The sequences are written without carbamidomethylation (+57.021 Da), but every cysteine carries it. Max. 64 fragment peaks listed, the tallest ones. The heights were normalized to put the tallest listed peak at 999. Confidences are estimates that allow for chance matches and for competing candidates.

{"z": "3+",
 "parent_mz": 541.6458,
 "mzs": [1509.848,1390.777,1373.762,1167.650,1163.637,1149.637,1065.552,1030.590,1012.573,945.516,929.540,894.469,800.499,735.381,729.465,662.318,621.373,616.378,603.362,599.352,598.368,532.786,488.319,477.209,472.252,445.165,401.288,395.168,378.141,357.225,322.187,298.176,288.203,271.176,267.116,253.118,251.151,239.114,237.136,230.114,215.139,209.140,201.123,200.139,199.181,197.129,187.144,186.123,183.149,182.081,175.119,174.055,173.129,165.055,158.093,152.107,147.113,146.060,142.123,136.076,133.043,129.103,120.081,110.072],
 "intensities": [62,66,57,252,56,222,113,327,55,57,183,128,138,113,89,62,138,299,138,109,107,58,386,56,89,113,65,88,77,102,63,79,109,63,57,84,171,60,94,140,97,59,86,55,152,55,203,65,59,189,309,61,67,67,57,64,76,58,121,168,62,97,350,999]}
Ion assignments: {"y1 +R": 175.12, "y2 +L": 288.20, "y3 +L": 401.29, "y4 +S": 488.32, "y5 +Q": 616.38, "y6 +L": 729.47, "y7 +A": 800.50, "y8 +E": 929.54, "y9 +T": 1030.59, "y10 +H": 1167.65, "y13 +TQL": 1509.85, "b2 +LT": 215.14, "b8": 894.47, "y1-NH3": 158.09, "y2-NH3": 271.18, "y5-H2O": 598.37, "y5-NH3": 599.35, "y9-H2O": 1012.57, "y10-H2O": 1149.64, "y12-H2O": 1390.78, "b2-H2O": 197.13, "a2": 187.14, "internal SL-CO": 173.13, "internal SL": 201.12, "internal TQ": 230.11, "internal HT": 239.11, "internal LH": 251.15, "immonium H": 110.07}
Assignment: LTQLHTEALQSLLR (near certain)
Molecular formula: C71H123N21O22; Bond coverage: 12 of 13; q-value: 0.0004; Observed mass: 1621.916 Da; Residues whose order the peaks leave open: Q3-L4

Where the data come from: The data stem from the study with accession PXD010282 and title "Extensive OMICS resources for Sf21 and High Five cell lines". Species in the dataset: Spodoptera frugiperda and Trichoplusia ni. Experimental condition: strain: Sf21; material: cells; extract: tryptic peptides, high pH reversed-phase prefractionated; method: MaxQuant Andromeda peak list, HCD FTMS. The protease used was trypsin. These are deconvoluted peaks, so an ion of higher charge, the precursor included, can appear at its 1+ m/z.